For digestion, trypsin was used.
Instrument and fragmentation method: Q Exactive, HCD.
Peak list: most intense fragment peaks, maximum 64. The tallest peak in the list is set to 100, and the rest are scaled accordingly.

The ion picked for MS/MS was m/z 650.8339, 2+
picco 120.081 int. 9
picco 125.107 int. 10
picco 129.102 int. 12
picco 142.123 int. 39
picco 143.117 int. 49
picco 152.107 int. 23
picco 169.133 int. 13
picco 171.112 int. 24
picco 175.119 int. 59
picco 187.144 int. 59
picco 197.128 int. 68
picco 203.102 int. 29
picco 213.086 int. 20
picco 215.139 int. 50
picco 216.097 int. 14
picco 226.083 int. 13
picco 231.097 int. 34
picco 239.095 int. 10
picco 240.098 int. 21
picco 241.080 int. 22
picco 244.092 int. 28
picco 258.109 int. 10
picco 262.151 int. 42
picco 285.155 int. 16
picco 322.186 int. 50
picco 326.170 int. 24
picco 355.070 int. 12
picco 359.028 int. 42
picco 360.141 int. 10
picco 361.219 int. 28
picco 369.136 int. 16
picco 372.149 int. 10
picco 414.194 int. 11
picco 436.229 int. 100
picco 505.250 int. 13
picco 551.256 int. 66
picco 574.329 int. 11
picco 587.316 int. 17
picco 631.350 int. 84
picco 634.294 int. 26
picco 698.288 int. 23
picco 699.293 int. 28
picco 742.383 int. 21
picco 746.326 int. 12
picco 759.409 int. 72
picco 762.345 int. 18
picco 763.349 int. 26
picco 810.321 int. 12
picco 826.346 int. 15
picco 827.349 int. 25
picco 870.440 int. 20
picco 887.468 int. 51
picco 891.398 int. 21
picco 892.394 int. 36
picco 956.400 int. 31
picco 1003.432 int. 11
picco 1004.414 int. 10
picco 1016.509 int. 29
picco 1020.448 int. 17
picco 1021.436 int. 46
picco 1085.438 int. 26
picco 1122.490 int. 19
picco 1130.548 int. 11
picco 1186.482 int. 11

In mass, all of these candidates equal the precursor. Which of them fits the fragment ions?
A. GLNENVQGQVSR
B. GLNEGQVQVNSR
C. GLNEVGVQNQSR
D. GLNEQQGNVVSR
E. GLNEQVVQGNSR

The answer is D, GLNEQQGNVVSR. Matched ions (b and y): 9 for A, 8 for B, 8 for C, 12 for D and 9 for E.

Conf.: secure, 99%
Marked peaks: 631.350 y6; 759.409 y7; 175.119 y1; 887.468 y8; 143.117 a2; 262.151 y2; 1016.509 y9; 361.219 y3; 171.112 b2; 742.383 y7-17; 870.440 y8-17; 285.155 b3; 1130.548 y10; 414.194 b4; 574.329 y5; 372.149 int(NEQ)